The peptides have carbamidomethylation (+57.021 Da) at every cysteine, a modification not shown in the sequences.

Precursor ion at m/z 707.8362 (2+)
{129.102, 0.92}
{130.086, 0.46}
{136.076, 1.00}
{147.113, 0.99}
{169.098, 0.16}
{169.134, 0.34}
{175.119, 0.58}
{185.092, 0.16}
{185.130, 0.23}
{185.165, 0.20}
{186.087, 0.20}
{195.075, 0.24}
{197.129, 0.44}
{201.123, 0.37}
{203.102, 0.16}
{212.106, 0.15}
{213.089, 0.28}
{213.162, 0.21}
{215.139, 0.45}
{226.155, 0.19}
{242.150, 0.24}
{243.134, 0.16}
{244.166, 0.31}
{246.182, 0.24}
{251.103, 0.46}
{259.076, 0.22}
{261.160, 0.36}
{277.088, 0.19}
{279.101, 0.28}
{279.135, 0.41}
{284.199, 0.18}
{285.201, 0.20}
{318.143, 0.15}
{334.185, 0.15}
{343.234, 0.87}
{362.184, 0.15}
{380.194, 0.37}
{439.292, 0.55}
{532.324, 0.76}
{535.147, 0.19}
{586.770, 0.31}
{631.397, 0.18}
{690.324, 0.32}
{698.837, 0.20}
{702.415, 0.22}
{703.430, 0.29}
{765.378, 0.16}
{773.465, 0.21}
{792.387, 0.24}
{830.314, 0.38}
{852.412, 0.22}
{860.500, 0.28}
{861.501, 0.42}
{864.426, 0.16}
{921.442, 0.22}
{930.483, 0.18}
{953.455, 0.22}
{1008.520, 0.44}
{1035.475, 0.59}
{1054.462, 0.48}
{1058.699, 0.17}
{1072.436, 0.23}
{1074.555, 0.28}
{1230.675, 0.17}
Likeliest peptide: EIHNQ[+0.9840]NGYDPVK
Estimated confidence: medium
Other contenders: EIHNQN[+0.9840]GYDPVK [very low]; EIHN[+0.9840]QNGYDPVK [very low]
Same sequence; the site is what is uncertain.
Explained peaks, assuming the first: 147.113: y1; 246.182: y2; 343.234: y3; 792.387: y7; 921.442: y8; 1035.475: y9; 586.770: y10 2+; 243.134: b2; 380.194: b3; 1072.436: b9; 129.102: y1-H2O; 130.086: y1-NH3; 362.184: b3-H2O; 215.139: a2; 698.837: prec-H2O 2+; 136.076: imm(Y)

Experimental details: Proteins were proteolysed with trypsin. Spectrometer: Orbitrap Fusion Lumos.